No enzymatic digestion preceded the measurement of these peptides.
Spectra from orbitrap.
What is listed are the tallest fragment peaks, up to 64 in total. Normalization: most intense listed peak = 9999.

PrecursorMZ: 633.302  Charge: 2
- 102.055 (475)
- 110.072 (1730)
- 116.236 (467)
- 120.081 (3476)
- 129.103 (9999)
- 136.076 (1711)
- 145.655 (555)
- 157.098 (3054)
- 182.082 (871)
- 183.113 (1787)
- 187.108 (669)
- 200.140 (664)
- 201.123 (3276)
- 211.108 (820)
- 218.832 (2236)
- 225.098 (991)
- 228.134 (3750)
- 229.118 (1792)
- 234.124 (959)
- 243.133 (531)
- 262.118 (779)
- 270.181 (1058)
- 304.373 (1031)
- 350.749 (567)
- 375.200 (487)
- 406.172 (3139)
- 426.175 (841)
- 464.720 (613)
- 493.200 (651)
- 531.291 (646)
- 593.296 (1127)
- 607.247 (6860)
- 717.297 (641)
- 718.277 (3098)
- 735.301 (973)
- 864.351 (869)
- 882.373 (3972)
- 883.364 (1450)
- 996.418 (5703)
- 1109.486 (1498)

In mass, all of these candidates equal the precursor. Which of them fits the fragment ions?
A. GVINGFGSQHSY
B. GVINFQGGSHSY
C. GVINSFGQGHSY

B
Count of matched b and y ions: 7 for A, 11 for B and 7 for C.

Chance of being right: 0.99
Labelled peaks: 182.082 = y1 | 406.172 = y3 | 493.200 = y4 | 607.247 = y6 | 735.301 = y7 | 882.373 = y8 | 996.418 = y9 | 1109.486 = y10 | 157.098 = b2 | 270.181 = b3 | 531.291 = b5 | 717.297 = y7-H2O | 718.277 = y7-NH3 | 864.351 = y8-H2O | 129.103 = a2 | 200.140 = internal IN-CO | 225.098 = internal SH | 228.134 = internal IN | 234.124 = internal NF-CO | 262.118 = internal NF | 375.200 = internal INF | 110.072 = imm H | 120.081 = imm F | 136.076 = imm Y